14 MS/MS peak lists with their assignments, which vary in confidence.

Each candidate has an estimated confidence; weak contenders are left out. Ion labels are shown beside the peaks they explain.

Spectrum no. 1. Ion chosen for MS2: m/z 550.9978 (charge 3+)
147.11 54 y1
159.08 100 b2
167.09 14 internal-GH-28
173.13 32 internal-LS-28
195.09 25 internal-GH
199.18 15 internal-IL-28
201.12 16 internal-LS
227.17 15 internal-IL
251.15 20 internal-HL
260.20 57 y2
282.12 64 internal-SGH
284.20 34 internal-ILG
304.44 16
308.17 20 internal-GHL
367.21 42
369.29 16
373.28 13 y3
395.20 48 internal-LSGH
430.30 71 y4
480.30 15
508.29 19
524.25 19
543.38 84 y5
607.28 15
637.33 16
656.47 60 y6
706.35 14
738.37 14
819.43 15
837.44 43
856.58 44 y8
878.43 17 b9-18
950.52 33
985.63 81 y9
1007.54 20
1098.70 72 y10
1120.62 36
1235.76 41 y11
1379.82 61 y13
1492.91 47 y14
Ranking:
#1 SALSGHLETVILGLLK, probability 0.99

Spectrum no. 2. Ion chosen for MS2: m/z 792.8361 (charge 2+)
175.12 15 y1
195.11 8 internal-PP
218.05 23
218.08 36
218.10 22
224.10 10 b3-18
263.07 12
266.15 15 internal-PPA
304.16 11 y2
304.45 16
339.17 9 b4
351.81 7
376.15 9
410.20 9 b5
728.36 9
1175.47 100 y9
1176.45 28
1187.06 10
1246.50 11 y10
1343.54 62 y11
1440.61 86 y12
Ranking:
#1 SGPPAPEEEEEEER, probability 0.90

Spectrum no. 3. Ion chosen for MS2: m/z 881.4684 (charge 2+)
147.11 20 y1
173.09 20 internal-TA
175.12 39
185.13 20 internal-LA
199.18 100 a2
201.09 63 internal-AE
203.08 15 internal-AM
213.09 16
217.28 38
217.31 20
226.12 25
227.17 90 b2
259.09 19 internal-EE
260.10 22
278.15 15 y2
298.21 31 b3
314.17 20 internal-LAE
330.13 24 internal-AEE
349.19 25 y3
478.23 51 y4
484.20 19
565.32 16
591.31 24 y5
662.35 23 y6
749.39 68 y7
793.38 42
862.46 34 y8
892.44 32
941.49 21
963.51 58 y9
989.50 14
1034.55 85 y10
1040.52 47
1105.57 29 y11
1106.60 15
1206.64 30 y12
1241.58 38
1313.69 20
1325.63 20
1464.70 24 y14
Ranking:
#1 LLAEETAATISAIEAMK, probability 0.99

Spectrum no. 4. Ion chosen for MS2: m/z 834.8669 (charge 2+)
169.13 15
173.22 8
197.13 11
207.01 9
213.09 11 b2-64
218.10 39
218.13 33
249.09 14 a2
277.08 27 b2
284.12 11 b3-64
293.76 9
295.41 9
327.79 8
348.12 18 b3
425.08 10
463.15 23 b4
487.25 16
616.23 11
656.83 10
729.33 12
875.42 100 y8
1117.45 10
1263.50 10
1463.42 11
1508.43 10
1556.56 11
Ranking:
#1 M[Oxidation]EADMSIPSMQGDLK, probability 0.90

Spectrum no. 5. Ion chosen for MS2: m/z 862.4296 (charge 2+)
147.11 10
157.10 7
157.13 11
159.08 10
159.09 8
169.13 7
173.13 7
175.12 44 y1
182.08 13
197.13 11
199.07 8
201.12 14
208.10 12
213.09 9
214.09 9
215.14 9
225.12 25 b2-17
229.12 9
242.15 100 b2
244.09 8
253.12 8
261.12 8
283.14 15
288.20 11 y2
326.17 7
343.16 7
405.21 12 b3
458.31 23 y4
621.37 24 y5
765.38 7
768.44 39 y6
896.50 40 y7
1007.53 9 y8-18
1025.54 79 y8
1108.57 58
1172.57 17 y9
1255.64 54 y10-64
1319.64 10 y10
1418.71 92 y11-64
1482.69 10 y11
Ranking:
#1 LQYFM[Oxidation]EQFYGIIR, probability 0.99

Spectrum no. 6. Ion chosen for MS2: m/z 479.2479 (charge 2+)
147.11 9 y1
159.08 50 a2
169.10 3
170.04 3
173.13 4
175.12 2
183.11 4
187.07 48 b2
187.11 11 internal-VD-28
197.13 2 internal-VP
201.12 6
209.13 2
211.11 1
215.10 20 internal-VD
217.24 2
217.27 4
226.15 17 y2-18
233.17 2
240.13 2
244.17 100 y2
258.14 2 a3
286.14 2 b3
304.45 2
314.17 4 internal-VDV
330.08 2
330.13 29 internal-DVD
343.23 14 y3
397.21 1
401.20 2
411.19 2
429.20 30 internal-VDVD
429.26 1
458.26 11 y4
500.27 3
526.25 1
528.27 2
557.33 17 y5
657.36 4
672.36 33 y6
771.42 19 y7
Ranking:
#1 GEVDVDVPK, probability 0.99

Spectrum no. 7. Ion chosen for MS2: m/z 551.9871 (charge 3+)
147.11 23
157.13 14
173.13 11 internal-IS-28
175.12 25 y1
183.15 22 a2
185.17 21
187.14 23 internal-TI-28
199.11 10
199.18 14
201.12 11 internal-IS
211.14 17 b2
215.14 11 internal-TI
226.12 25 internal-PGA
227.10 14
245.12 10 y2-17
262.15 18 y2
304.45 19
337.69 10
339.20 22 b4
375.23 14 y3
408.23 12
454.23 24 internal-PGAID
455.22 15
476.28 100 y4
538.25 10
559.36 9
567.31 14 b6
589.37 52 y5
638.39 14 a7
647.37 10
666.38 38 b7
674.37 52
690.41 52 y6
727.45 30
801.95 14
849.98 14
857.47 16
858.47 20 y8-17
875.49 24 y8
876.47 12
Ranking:
#1 LPGAIDVIGQTITISR, probability 0.99

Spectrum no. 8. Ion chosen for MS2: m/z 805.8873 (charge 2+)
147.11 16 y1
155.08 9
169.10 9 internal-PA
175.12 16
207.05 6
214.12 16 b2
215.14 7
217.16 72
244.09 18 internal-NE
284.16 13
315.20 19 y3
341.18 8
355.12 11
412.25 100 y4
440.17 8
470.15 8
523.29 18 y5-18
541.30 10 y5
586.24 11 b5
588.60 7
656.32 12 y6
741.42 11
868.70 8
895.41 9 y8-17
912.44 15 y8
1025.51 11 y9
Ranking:
#1 VNENELQQDEPPAK, probability 0.99

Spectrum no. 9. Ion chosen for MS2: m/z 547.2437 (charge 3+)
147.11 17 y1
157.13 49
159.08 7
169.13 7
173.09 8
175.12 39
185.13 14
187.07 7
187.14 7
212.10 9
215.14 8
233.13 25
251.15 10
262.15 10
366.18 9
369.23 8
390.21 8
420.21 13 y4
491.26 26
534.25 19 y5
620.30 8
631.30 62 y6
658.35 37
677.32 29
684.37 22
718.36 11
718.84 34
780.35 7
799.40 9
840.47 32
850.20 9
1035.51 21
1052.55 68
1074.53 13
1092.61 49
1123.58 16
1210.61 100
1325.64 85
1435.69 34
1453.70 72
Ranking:
#1 NDIHLDADDPNSADK, probability 0.90

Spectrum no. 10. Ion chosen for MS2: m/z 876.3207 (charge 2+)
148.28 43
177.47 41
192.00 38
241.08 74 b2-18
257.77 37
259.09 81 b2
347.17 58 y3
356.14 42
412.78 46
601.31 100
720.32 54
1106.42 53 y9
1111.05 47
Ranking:
#1 EEEEEEEEDQEGDR, probability 0.60
#2 something unlisted, probability 0.40

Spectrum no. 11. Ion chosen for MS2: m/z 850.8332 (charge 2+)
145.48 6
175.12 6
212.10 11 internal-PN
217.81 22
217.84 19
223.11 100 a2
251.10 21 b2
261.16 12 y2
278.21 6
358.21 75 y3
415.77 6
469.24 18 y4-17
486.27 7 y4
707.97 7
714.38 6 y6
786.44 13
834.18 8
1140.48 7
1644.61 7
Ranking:
#1 SYEDDDDM[Oxidation]DLQPNK, probability 0.90

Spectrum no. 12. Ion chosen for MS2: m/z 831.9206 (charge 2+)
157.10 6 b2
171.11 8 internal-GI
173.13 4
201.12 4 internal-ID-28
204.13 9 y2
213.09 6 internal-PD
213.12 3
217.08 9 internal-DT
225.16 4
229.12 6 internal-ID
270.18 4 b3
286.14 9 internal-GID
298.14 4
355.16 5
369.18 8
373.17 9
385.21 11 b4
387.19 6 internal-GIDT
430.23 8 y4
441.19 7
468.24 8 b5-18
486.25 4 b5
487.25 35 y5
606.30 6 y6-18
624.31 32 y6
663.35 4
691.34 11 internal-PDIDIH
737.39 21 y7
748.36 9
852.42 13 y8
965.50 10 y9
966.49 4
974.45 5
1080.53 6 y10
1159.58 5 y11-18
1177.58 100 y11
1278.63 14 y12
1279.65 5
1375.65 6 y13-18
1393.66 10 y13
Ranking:
#1 VGIDTPDIDIHGPEGK, probability 0.99

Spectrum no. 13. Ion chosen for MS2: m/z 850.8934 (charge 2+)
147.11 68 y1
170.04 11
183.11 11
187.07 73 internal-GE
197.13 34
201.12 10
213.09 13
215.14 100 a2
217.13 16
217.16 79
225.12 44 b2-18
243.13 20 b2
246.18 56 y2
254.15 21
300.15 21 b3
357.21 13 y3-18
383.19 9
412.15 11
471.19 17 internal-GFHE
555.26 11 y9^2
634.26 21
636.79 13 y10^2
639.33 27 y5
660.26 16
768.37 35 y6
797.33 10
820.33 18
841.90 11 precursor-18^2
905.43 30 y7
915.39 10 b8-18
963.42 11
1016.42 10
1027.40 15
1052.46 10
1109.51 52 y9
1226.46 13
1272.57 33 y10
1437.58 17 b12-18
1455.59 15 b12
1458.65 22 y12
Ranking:
#1 ELGEYGFHEYTEVK, probability 0.99

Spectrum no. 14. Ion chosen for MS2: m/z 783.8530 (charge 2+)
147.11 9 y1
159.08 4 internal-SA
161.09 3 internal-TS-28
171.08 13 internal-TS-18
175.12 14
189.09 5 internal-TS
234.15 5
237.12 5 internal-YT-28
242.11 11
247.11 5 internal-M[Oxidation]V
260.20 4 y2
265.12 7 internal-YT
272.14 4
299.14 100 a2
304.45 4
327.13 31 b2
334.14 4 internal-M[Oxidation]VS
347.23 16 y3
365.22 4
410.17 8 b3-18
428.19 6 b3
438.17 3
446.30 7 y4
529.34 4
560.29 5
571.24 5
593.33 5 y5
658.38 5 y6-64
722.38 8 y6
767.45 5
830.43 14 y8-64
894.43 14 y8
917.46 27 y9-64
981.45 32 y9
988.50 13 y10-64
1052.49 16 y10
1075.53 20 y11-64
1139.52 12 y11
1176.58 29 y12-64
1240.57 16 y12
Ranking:
#1 YYTSASGDEM[Oxidation]VSLK, probability 0.99

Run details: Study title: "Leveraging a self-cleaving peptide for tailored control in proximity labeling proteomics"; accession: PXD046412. Organism: Homo sapiens. The study tests a T2A self-cleaving peptide and a non-cleavable mutant as matched controls for TurboID proximity labeling, so that the protein of interest is present in both experimental and control setups. It is applied to find interactors of the glucocorticoid receptor and the SARS-CoV-2 nucleocapsid and NSP7 proteins in doxycycline-inducible human cells. The proteins had been digested by trypsin. The instrument in this experiment was Q Exactive HF. Charge deconvolution was applied to those fragments whose charge was readable.